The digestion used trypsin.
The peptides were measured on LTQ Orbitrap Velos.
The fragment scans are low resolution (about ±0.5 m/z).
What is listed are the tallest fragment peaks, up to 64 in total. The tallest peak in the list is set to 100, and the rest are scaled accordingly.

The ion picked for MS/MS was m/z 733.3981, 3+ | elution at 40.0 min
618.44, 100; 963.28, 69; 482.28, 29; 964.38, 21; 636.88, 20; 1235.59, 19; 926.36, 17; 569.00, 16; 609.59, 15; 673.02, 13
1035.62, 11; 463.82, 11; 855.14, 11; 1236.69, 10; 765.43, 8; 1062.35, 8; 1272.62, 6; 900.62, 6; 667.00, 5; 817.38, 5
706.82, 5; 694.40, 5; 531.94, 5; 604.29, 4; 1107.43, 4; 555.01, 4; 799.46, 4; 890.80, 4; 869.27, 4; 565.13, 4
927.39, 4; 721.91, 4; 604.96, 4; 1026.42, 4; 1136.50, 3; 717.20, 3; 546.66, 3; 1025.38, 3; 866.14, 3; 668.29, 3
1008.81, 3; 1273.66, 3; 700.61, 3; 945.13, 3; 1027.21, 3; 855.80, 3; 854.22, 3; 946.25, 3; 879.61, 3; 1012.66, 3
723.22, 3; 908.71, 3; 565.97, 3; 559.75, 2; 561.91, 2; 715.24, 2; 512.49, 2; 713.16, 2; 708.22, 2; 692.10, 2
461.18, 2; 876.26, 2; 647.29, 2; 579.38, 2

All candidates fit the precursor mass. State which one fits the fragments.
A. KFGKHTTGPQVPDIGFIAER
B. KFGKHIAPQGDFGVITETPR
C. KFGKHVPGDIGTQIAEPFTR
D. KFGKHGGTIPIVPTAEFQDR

(D)
Counting the matched b and y ions gives 6 for A, 7 for B, 8 for C and 25 for D.

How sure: 99%
Ion assignments: b4 (461.18) | b9²⁺ (463.82) | y8²⁺ (482.28) | y4 (565.13) | b11²⁺ (569.00) | b12-H2O²⁺ or b12-NH3²⁺ (609.59) | b12²⁺ (618.44) | y11²⁺ (636.88) | y6 (765.43) | b16²⁺ (817.38) | y7 (866.14) | b9 (926.36) | b9+i (927.39) | y8 (963.28) | y8+i (964.38) | y19²⁺ (1035.62) | y9 (1062.35) | b11 (1136.50) | b12 (1235.59) | b12+i (1236.69) | y11 (1272.62) | y11+i (1273.66)